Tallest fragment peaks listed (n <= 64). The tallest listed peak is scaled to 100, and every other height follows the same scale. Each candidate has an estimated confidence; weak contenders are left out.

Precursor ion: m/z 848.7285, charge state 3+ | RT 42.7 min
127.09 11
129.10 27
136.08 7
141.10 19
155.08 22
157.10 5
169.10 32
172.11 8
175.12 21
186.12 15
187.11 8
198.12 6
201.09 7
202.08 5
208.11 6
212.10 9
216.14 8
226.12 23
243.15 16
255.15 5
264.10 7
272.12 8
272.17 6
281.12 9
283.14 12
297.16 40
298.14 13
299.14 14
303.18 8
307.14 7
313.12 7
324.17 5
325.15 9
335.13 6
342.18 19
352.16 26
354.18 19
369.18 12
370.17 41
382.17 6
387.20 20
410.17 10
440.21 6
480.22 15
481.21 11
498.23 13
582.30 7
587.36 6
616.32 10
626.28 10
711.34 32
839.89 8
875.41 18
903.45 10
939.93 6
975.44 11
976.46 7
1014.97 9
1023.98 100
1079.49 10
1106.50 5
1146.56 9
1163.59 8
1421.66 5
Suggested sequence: SGGPAQPAEAAADEEGWSTVSSRQR, confident
PTMs: none
Formula: C104H162N34O41
Monoisotopic mass: 2543.1637 Da
Share of listed intensity explained: 76%
Backbone bonds with an ion: 12 of 24
Residues whose order the peaks leave open: S1-G3, A11-D13, G16-R23
Peak assignments: 1023.98 = y19++; 370.17 = b5; 297.16 = int PAQ; 169.10 = int PA; 711.34 = y12++; 352.16 = b5-H2O; 226.12 = int QP; 155.08 = int GP; 175.12 = y1; 354.18 = int GPAQ; 342.18 = a5; 141.10 = int PA-CO; 875.41 = y16++; 480.22 = b6-H2O; 299.14 = b4; 298.14 = int PAE; 498.23 = b6; 369.18 = int PAEA; 283.14 = int GGPA; 975.44 = y18++; 481.21 = b6-NH3; 127.09 = int GP-CO; 1079.49 = y20-NH3++; 903.45 = y8-NH3; 616.32 = y5-NH3; 281.12 = b4-H2O; 1146.56 = y10-NH3; 1014.97 = y19-H2O++; 212.10 = int GGP; 272.12 = int AEA; 839.89 = y15++; 187.11 = int VS; 1163.59 = y10; 303.18 = y2; 201.09 = int AE; 582.30 = y10++; 440.21 = int PAEAA; 939.93 = y17++; 198.12 = int QP-CO; 1421.66 = y12; 202.08 = b3

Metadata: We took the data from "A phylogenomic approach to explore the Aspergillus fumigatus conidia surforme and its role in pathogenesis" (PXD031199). Trypsin shaving of 1e9 conidia for 5 min at 37 C, filtered, acidified, dried; nanoLC (C18, 90 min gradient) on Q Exactive HF, Top15 DDA, positive mode. Experimental condition: material: conidial surface peptides (trypsin shaving); medium: potato dextrose agar. Digest: trypsin. Instrument | Q Exactive HF.